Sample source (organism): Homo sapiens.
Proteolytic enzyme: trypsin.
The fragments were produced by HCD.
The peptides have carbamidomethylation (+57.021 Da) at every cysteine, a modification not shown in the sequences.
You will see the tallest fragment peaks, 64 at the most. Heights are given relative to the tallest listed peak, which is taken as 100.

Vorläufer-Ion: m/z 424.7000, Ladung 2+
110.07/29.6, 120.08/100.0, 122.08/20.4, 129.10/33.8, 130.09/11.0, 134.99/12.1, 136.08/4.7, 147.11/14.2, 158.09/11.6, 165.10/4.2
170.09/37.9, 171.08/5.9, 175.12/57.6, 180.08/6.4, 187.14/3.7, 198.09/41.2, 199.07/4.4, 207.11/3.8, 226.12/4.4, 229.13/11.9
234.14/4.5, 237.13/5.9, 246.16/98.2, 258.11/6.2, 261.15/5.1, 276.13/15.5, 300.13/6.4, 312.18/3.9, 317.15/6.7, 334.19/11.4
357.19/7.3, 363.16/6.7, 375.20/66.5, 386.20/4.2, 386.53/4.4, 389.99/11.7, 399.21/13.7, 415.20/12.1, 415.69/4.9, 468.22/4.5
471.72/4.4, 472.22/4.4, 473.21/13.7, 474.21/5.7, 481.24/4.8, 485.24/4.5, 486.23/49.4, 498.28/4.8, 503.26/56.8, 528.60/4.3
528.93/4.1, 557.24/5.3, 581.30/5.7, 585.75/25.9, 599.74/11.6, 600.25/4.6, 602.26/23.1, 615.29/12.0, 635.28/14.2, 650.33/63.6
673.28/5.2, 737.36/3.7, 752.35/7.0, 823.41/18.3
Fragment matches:
* 120.08 = imm(F)
* 158.09 = y1-NH3
* 171.08 = a2
* 175.12 = y1
* 199.07 = b2
* 229.13 = y2-NH3
* 246.16 = y2
* 258.11 = internal QE
* 276.13 = internal FQ
* 317.15 = y5-NH3²⁺
* 357.19 = y3-H2O
* 363.16 = internal SFQ
* 375.20 = y3
* 415.69 = precursor-H2O²⁺
* 485.24 = y4-H2O
* 486.23 = y4-NH3
* 503.26 = y4
* 650.33 = y5
* 737.36 = y6
ID: [Gln->pyro-Glu]-QSFQEAR
Probability: 99%
Modifications: cyclisation to pyroglutamate on the N-terminus
Molecular formula: C36H53N11O13
Theoretical neutral mass: 847.3824 Da
Precursor error: +3.6 ppm
Explained intensity: 54%
Protein's organism: Homo sapiens
Measured neutral mass: 847.385 Da